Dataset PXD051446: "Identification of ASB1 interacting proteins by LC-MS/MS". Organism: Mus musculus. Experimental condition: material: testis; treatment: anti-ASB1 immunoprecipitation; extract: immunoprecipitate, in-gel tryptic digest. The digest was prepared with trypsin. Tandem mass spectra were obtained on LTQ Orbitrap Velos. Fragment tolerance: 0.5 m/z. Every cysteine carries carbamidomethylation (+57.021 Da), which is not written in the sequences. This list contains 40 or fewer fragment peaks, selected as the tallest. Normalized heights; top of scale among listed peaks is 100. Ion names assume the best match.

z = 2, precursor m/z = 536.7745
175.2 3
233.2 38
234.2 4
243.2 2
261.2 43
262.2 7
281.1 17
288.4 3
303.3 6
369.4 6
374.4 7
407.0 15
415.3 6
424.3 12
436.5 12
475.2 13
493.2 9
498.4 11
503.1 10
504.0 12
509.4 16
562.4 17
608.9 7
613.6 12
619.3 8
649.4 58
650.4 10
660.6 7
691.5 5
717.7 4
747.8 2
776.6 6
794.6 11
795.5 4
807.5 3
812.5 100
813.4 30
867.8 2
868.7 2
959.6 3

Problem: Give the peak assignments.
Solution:
- y1, 175.2
- a2, 233.2
- b2-H2O, 243.2
- b2, 261.2
- y2, 303.3
- y3, 374.4
- y7++, 407.0
- b3, 424.3
- y4, 475.2
- b4-H2O, 493.2
- y5, 562.4
- y6, 649.4
- y6 iso1, 650.4
- y7, 812.5
- y7 iso1, 813.4
- y8, 959.6

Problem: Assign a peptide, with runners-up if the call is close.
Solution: IFYSSTAQR (prob. 99%)

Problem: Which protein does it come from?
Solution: 17-beta-hydroxysteroid dehydrogenase type 3 (Hsd17b3, P70385), residues 280 to 288.

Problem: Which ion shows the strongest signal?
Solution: m/z 812.5 is y7: the last 7 residues (YSSTAQR), charge 1+.